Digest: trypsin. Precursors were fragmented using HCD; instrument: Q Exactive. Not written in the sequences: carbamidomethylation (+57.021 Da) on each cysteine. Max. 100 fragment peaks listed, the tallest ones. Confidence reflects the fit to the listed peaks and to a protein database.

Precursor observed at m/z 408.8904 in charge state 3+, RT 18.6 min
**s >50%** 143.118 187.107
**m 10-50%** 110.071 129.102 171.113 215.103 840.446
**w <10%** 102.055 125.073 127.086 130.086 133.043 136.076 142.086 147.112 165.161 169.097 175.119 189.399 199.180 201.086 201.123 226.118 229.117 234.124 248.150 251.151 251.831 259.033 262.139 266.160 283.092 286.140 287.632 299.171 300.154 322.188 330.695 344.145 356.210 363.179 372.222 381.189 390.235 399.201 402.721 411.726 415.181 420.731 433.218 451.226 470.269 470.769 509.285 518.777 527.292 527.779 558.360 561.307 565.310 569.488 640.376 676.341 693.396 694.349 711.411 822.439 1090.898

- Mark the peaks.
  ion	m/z
y1 +K	147.112
y2 +D	262.139
y3 +K	390.235
y4 +H	527.292
y5 +L	640.376
y6 +A	711.411
y6^2	356.210
y7^2 +E	420.731
y8^2 +V	470.269
y9^2 +D	527.779
b2 +GI	171.113
b3 +D	286.140
y1-H2O	129.102
y1-NH3	130.086
y3-H2O	372.222
y3-NH3^2	187.107
y4-H2O	509.285
y6-H2O	693.396
y7-H2O	822.439
y7-H2O^2	411.726
y9-H2O^2	518.777
a2	143.118
internal EA	201.086
internal ID-CO	201.123
internal DV	215.103
internal ID	229.117
internal LH	251.151
internal HK	266.160
internal VEA	300.154
internal ALH	322.188
internal DVE	344.145
internal HKD	381.189
internal DVEA	415.181
internal EALH	451.226
imm(E)	102.055
imm(H)	110.071
y8^2 13C	470.769

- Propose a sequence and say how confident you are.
  1. GIDVEALHKDK: 99%

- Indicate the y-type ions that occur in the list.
  y1, y2, y3, y4, y5, y6, y7, y8 and y9.

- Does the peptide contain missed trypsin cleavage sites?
  No cut occurred after K9, so the count is 1.